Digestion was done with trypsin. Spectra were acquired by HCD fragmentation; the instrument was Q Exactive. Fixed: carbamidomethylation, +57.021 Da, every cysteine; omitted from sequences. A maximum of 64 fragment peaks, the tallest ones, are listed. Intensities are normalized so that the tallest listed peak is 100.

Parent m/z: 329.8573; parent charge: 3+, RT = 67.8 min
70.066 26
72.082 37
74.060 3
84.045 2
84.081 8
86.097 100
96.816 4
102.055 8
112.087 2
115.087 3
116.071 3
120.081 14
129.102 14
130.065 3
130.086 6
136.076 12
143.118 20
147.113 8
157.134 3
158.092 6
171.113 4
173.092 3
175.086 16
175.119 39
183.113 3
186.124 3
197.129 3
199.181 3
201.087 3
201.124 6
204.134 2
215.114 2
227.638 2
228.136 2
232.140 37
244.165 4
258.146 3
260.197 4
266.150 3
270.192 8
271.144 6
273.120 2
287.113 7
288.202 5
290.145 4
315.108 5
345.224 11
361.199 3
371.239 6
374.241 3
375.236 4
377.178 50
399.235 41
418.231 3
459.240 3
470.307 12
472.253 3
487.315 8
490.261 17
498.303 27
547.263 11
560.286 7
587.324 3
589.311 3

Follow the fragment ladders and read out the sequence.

With a charge of 3+, the precursor at m/z 329.8573 amounts to 986.550 Da as a neutral molecule.

Reading the y ions from the C-terminus, with water plus a proton (19.018) as the start:
y1 175.119: +156.101 = R
y2 290.145: +115.026 = D
y3 377.178: +87.033 = S
y4 490.261: +113.083 = L/I
What is left from the last y ion to MH+: 497.30 = a stretch that the mass alone does not identify

b series, N-terminal residue first, counted from a proton (1.007):
b2 270.192: +269.185 = possibly L/I + R (order not shown)
b3 399.235: +129.043 = E
b4 498.303: +99.068 = V

Combined: {269.185}EVLSDR. These steps give only the mass of each gap. Read L as L or I.

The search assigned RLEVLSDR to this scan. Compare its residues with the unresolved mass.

RL weighs 269.185, for the gap of 269.185.
Its calculated mass is 986.551 Da, and the precursor gives 986.550.

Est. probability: 0.99
Fragment assignments: {"86.10": "Imm-L/I", "377.18": "y(3)", "399.24": "b(3)", "175.12": "y(1)", "72.08": "Imm-V", "498.30": "b(4)", "490.26": "y(4)", "470.31": "a(4)", "102.06": "Imm-E", "270.19": "b(2)", "371.24": "a(3)", "158.09": "y(1)-NH3", "201.12": "internal LS", "290.15": "y(2)", "472.25": "y(4)-H2O", "183.11": "internal LS-H2O", "273.12": "y(2)-NH3", "112.09": "Imm-R-NH3", "84.05": "Imm-E-H2O"}